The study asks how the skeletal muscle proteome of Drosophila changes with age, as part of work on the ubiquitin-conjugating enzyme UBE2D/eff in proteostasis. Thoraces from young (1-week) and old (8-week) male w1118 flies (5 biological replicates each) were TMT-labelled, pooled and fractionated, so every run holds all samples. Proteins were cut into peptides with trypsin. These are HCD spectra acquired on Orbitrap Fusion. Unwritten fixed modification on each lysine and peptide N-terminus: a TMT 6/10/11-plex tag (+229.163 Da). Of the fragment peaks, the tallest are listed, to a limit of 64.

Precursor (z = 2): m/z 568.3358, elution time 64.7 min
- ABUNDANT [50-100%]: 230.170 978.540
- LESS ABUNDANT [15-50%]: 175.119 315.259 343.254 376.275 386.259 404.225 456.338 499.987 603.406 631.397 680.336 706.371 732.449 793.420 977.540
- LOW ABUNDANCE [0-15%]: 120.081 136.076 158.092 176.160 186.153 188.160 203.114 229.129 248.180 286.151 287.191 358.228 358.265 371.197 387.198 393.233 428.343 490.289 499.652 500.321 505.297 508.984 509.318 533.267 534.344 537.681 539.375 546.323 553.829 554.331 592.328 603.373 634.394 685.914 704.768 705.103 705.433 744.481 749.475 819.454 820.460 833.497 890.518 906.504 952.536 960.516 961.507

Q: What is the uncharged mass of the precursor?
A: M = (m/z − 1.00728) × 2 = 1134.657 Da.

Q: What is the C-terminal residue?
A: That is arginine (R).

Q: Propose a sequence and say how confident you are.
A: LIFETGAR (confidence 99%)

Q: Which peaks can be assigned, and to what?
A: 120.081 -> Imm-F; 158.092 -> y1-NH3; 175.119 -> y1; 229.129 -> y2-NH3; 230.170 -> intact tag; 286.151 -> y3-NH3; 315.259 -> a1; 343.254 -> b1; 387.198 -> y4-NH3; 404.225 -> y4; 428.343 -> a2; 456.338 -> b2; 533.267 -> y5; 603.406 -> b3; 680.336 -> y6; 732.449 -> b4; 793.420 -> y7; 833.497 -> b5; 890.518 -> b6

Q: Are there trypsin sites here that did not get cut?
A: None.

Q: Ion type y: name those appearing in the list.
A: y1, y4, y5, y6 and y7.

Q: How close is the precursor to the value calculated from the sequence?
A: The calculated m/z is 568.3373, so the error is -2.6 ppm.